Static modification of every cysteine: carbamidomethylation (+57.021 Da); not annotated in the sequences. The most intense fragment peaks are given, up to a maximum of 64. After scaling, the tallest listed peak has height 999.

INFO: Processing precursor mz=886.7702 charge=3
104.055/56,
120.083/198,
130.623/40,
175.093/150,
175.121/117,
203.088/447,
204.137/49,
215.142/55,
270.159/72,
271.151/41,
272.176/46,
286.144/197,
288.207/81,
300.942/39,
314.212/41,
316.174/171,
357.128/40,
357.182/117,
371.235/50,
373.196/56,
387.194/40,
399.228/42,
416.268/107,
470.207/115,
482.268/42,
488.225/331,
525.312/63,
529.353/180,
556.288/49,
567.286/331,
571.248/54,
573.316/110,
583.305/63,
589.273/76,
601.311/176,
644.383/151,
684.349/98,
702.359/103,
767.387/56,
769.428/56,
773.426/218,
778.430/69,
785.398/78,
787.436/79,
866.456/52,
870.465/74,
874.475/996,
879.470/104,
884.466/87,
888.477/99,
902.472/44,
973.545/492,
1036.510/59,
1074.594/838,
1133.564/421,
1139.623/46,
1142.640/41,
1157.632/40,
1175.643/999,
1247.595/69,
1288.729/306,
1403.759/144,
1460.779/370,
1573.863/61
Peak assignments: 204.137 y2, 1036.510 y9, 1133.564 y10, 567.286 y10^2, 120.083 imm. F
First choice: AENYSLELGSNSFIPGFEEQLEGK
Confidence in the match: uncertain

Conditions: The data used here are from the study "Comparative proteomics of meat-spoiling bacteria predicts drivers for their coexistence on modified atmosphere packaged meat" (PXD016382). Proteins were subjected to digestion with trypsin. Instrument = Q Exactive HF-X; fragmentation = HCD.